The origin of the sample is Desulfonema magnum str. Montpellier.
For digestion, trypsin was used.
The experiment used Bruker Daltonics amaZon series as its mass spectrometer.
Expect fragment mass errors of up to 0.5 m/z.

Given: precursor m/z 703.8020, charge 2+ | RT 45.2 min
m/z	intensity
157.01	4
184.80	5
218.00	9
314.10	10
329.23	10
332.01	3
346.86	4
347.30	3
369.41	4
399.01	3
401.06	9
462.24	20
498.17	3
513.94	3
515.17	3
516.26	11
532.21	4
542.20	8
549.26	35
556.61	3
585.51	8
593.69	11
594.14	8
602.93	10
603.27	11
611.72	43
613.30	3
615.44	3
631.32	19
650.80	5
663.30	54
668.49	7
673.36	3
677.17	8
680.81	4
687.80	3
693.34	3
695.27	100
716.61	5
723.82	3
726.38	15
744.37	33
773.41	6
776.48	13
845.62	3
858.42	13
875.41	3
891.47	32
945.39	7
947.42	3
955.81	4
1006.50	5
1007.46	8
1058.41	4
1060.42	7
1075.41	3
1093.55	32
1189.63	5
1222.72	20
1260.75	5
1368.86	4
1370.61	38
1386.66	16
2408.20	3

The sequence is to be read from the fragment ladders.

Given a precursor m/z of 703.8020 and a charge of 2+, the neutral mass equals 1405.589 Da.

y ions in order from the C-terminus, measured from water plus a proton (19.018):
y2 218.00: +198.98 = a mass that would fit A + K/Q
y3 347.30: +129.30 = E
y4 462.24: +114.94 = D
y5 549.26: +87.02 = S
y6 663.30: +114.04 = N
y7 776.48: +113.18 = L/I
y8 891.47: +114.99 = D
y9 1006.50: +115.03 = D
y10 1093.55: +87.05 = S
y11 1222.72: +129.17 = E
Delta mass, final y ion to intact peptide (MH+): 183.88 = a mass that would fit A + L/I, or P + S

The b series goes from the N-terminus, and its starting value is a proton (1.007):
b ion 314.10: +313.09 = a gap that this step does not resolve
b ion 401.06: +86.96 = S
b ion 516.26: +115.20 = D
b ion 631.32: +115.06 = D
b ion 744.37: +113.05 = L/I
b ion 858.42: +114.05 = N
b ion 945.39: +86.97 = S
b ion 1060.42: +115.03 = D
b ion 1189.63: +129.21 = E
b ion 1260.75: +71.12 = A
Gap from the last b ion to MH+ - H2O: 127.84 = K/Q

Putting the steps together: {183.88}ESDDLNSDEA(K/Q). This is not a full sequence. Mass does not tell L from I, so L stands for either.

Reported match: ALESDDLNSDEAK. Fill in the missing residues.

183.88 Da is AL, whose residues add up to 184.121.
Calculated mass 1405.621 Da; observed 1405.589 Da.

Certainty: 0.99
Fragment ions: a2 (157.01), y2 (218.00), b3 (314.10), y3-H2O (329.23), y3 (347.30), b4 (401.06), y4 (462.24), b5-H2O (498.17), b5 (516.26), y5-NH3 (532.21), y5 (549.26), y11-H2O++ (602.93), y11++ (611.72), b6-H2O (613.30), b6 (631.32), y6 (663.30), y12++ (668.49), prec-H2O++ (695.27), b7-H2O (726.38), b7 (744.37), y7 (776.48), b8 (858.42), y8 (891.47), b9 (945.39), y9 (1006.50), b10 (1060.42), y10-H2O (1075.41), y10 (1093.55), b11 (1189.63), y11 (1222.72), b12 (1260.75)